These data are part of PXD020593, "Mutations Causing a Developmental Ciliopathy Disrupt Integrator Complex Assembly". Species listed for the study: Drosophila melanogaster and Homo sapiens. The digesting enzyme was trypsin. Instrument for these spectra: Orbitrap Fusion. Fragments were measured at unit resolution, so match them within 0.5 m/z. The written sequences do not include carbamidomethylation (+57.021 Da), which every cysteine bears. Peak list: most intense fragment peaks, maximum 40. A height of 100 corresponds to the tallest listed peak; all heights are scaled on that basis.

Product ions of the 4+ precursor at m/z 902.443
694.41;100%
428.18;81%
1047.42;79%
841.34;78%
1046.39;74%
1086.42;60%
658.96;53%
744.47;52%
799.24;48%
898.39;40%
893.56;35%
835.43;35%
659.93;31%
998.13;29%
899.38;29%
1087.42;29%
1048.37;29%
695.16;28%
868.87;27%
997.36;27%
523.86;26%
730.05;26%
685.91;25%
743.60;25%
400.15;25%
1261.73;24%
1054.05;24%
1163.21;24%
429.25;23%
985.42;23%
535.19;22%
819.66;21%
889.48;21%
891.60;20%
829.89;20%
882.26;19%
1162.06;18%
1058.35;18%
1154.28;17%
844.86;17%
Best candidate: AQDRAEQVSTPTSELNELTGTDHTSTPIQAPPSK 0.90
Modified residues: none
Molecular formula: C150H244N44O59
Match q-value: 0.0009
From protein: Telomere-associated protein RIF1 (Rif1, Q9XZ34)
Residues: 1023-1056
Measured neutral mass: 3605.743 Da
Order not fixed by the main ion series: A1-R4, A5-Q7, S9-T10, P11-T12, S13-E14, N16-A30, P31-S33
Peak identities: 428.18 y4 | 841.34 y24^3 | 1046.39 y30^3 | 1086.42 b10 | 799.24 b7 | 898.39 b8 | 899.38 b8 iso1 | 1087.42 b10 iso1 | 997.36 y19^2 | 400.15 b7^2 | 1054.05 y20^2 | 429.25 y4 iso1 | 985.42 b9 or b18^2 | 1162.06 y22^2 | 1154.28 b33^3